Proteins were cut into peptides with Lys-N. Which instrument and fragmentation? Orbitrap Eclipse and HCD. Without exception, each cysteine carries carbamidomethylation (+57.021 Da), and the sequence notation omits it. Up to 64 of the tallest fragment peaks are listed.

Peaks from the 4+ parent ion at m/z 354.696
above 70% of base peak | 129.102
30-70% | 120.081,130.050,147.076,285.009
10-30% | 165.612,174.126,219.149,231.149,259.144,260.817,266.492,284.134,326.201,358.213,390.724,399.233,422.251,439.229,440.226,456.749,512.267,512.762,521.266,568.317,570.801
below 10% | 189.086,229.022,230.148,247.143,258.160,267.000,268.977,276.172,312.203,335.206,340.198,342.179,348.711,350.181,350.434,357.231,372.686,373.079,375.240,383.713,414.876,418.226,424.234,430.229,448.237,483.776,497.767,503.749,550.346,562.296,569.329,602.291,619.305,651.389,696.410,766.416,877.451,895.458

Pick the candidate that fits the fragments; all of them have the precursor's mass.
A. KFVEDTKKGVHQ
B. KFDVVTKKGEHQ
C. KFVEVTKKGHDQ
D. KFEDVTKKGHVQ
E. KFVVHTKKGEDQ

A, i.e. KFVEDTKKGVHQ. Tally of matched b and y ions: 14 for A, 5 for B, 6 for C, 10 for D and 5 for E.

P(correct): 99%
Peak assignments:
imm(F) 120.081
y1-NH3 130.050
y1 147.076
int(FV-CO) 219.149
int(TK) 230.148
int(FV) 247.143
b2-H2O 258.160
b2-NH3 259.144
y7^3 266.492
b2 276.172
y2 284.134
y6-NH3^2 340.198
y6^2 348.711
parent-NH3^4 350.434
b3-H2O 357.231
b3-NH3 358.213
b3 375.240
y7-NH3^2 390.724
y7^2 399.233
int(KGVH) 422.251
y4 440.226
y8-NH3^2 448.237
y8^2 456.749
y9-H2O^2 512.267
y9-NH3^2 512.762
y9^2 521.266
y10-NH3^2 562.296
y5 568.317
y10^2 570.801
b5-NH3 602.291
b5 619.305
y6 696.410
y8-NH3 895.458